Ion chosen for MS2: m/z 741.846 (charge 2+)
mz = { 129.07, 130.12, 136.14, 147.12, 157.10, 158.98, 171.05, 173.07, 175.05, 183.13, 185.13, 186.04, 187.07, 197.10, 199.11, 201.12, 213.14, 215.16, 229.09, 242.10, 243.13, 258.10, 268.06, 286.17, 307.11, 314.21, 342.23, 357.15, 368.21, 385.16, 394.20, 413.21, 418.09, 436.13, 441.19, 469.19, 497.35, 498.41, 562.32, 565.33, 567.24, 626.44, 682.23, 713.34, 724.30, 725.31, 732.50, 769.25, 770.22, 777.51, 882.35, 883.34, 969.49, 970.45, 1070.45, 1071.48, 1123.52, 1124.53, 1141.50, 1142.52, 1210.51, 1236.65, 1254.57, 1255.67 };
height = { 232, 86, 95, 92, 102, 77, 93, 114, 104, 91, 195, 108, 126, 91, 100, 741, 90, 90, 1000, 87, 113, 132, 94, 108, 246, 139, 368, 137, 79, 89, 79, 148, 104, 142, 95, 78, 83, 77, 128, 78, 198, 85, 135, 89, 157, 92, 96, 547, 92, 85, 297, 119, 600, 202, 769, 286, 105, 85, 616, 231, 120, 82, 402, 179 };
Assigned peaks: 147.12 [y1], 307.11 [y2], 436.13 [y3], 567.24 [y4], 682.23 [y5], 769.25 [y6], 882.35 [y7], 969.49 [y8], 1070.45 [y9], 1141.50 [y10], 1254.57 [y11], 229.09 [b2], 342.23 [b3], 413.21 [b4], 129.07 [y1-18], 201.12 [a2], 314.21 [a3], 385.16 [y6^2 or a4], 770.22 [y6 isotope], 883.34 [y7 isotope], 970.45 [y8 isotope], 1071.48 [y9 isotope], 1142.52 [y10 isotope], 1255.67 [y11 isotope]
What it could be:
  VELATSLSDMEC(cam)K, probability 99%
Mods: carbamidomethylation on C12 | Molecular formula: C60H103N15O24S2 | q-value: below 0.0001 | Protein: Xin actin-binding repeat-containing protein 2 (XIRP2, A4UGR9) | Location: 2269-2281 | Observed mass: 1481.677 Da

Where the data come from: The sample analysed here came from Homo sapiens. Sample details: material: skeletal muscle biopsy; clinical group: healthy (no neuromuscular disorder); extract: whole tissue protein lysate, tryptic digest. The peptides come from proteins digested with trypsin. Instrument: Orbitrap Fusion Lumos (fragmentation by HCD). Fragments were measured at unit resolution, so match them within 0.5 m/z.